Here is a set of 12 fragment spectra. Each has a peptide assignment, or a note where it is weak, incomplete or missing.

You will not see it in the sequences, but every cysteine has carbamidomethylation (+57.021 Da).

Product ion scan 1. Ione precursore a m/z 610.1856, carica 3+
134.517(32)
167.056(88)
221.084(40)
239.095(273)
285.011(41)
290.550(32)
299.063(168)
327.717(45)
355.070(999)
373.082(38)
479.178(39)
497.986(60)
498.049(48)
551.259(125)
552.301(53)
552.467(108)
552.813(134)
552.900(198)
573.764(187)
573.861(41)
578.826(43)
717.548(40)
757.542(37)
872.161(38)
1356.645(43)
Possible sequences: unidentified
Observed mass: 1827.535 Da

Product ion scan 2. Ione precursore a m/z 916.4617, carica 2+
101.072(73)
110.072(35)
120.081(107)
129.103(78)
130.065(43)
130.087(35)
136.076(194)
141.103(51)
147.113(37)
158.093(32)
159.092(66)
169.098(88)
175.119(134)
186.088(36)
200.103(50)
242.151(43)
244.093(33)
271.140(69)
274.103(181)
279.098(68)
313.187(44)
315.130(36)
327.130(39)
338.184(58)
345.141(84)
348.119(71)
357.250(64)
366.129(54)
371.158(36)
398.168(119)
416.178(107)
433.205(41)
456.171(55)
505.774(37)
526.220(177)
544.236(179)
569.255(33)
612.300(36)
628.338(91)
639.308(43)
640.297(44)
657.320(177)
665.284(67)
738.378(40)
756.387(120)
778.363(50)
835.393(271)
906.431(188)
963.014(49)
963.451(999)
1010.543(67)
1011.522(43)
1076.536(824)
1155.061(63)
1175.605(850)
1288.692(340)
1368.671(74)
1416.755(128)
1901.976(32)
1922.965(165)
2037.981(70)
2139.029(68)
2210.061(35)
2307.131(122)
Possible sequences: unknown
Observed mass: 1830.909 Da

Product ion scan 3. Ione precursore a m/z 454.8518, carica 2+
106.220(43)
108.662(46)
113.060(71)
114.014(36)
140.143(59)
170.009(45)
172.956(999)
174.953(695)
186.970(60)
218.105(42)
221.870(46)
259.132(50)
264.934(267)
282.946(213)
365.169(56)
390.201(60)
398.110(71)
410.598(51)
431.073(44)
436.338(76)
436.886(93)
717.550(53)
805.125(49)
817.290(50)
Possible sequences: unknown
Observed mass: 907.689 Da

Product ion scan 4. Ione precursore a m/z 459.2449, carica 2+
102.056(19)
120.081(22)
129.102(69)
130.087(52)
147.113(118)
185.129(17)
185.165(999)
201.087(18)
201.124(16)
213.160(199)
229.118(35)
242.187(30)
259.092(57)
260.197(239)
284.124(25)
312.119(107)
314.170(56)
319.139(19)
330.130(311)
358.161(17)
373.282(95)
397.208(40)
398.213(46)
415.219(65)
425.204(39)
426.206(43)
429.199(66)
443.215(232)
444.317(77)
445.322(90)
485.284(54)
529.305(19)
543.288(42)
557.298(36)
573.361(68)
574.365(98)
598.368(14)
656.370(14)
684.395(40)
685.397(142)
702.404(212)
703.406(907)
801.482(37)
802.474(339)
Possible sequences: no peptide assigned
Observed mass: 916.475 Da

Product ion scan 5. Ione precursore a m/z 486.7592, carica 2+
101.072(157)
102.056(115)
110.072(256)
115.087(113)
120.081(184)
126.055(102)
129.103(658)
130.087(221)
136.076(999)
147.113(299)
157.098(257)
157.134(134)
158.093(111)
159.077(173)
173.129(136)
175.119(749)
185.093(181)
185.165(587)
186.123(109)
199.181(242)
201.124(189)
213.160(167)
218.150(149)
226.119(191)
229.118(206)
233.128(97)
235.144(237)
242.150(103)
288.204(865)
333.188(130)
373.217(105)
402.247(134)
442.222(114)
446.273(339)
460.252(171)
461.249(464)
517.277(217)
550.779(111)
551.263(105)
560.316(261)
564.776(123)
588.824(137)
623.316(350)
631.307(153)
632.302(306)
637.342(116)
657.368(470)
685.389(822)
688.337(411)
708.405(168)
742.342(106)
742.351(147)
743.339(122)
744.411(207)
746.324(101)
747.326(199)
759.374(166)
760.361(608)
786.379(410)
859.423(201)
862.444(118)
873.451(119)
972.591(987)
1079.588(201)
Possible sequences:
1. LDSPVSAQR (confidence 95%)
Observed mass: 971.504 Da; Residues the ladder does not order: S6-Q8
Peak labels:
101.072 Q immonium
158.093 y1-NH3
175.119 y1
201.124 a2
229.118 b2
461.249 y4
560.316 y5
657.368 y6
744.411 y7
859.423 y8

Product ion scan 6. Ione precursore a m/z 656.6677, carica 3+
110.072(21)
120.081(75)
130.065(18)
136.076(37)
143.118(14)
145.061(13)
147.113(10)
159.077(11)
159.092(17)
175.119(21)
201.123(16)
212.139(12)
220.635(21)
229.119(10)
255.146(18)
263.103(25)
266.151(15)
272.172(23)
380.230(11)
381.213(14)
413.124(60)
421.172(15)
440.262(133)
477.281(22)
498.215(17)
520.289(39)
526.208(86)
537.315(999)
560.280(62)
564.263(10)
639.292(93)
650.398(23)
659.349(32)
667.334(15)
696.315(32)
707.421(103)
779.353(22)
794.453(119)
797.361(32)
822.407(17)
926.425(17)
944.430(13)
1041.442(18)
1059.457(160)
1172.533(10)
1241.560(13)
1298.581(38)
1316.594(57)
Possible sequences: unknown
Observed mass: 1966.981 Da

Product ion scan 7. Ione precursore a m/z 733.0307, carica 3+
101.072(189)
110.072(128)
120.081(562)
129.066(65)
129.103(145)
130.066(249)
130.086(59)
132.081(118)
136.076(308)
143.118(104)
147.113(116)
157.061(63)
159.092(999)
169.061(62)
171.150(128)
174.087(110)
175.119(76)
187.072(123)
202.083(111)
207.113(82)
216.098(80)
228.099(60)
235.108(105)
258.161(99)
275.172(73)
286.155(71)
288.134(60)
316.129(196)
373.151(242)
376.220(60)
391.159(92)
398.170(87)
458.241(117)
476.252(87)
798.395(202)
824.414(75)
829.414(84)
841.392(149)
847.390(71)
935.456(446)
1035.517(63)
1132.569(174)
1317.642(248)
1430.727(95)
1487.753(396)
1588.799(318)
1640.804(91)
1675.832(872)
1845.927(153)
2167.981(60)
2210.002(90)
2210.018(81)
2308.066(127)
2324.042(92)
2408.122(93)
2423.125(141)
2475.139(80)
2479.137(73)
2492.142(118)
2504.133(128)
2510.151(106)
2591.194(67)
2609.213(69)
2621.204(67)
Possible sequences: unidentified
Observed mass: 2196.070 Da

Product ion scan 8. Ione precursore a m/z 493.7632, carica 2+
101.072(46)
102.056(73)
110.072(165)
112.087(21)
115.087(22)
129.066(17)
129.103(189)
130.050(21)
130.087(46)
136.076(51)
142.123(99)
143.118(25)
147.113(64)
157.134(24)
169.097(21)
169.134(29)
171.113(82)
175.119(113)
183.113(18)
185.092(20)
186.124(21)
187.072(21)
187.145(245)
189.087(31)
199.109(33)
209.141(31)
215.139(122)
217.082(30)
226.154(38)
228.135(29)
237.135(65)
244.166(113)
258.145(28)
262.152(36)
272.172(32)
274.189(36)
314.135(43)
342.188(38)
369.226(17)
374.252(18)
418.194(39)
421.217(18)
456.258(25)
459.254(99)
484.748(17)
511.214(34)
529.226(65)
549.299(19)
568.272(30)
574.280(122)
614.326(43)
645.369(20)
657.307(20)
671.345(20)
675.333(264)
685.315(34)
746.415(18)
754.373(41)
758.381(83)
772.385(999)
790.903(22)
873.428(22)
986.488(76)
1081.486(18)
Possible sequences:
1. ITPTDSQPK (confidence 98%)
Observed mass: 985.512 Da; Residues the ladder does not order: S6-Q7
Peak labels:
101.072 Q immonium
129.103 y1-H2O
130.087 y1-NH3
147.113 y1
171.113 internal TP-CO
187.145 a2
189.087 internal TD-CO
199.109 internal TP
215.139 b2
217.082 internal TD
226.154 y2-H2O
244.166 y2
314.135 internal PTD
459.254 y4
529.226 internal PTDSQ
574.280 y5
675.333 y6
754.373 y7-H2O
772.385 y7
873.428 y8

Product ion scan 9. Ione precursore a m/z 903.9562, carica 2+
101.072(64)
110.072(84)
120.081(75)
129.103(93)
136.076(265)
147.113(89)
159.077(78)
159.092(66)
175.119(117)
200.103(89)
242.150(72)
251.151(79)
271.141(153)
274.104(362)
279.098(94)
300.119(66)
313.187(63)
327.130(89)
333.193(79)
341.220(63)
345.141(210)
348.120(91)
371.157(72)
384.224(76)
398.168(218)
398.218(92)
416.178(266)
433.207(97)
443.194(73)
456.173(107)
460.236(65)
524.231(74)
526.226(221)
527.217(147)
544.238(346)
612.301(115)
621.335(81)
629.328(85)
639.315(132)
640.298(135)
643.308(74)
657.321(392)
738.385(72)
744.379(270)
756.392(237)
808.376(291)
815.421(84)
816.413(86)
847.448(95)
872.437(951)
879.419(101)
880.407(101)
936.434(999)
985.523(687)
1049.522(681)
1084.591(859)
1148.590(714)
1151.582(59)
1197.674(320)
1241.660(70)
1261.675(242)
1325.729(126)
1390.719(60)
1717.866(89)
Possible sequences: not identified
Observed mass: 1805.898 Da

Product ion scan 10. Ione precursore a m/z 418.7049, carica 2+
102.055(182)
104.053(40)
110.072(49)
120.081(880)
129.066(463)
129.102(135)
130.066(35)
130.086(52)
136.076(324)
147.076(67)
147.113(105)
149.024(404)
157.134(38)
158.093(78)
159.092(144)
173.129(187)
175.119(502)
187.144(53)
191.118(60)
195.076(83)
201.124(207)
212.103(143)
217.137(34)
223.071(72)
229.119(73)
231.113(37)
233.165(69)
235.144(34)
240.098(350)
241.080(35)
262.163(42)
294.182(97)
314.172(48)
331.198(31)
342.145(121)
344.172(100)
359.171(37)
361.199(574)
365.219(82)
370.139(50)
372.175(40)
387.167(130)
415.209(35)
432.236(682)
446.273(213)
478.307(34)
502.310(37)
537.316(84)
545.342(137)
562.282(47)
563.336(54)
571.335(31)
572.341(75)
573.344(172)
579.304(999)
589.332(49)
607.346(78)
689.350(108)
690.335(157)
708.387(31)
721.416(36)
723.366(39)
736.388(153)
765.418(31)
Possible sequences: no confident match
Observed mass: 835.395 Da

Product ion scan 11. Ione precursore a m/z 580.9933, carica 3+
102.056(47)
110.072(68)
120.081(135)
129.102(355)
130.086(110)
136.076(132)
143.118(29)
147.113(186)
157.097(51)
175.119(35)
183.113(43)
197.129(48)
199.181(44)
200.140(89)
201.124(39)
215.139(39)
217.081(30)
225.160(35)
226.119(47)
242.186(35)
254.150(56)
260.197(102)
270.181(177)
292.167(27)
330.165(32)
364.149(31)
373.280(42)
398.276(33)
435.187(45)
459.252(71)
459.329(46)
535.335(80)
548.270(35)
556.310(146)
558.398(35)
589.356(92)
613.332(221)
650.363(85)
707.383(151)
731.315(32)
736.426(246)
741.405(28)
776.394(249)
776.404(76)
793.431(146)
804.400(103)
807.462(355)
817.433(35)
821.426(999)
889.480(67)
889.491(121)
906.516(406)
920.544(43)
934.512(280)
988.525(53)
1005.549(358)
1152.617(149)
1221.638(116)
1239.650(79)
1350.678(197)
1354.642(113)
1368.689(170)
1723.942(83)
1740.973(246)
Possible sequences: unassigned
Observed mass: 1739.958 Da

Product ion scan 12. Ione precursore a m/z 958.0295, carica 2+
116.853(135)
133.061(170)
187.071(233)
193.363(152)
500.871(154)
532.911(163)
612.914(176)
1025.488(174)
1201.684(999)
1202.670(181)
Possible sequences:
1. EGVDSIIPLYNELLALR (confidence 60%)
Observed mass: 1914.044 Da
Peak labels:
187.071 b2
1201.684 y10

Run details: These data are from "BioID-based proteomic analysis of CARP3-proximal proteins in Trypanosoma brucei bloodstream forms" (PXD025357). Biological source: Trypanosoma brucei. Peptides were generated by digestion with trypsin. MS instrument: Q Exactive. Multiply charged fragments may be listed at their singly charged m/z, since the data were charge-deconvoluted.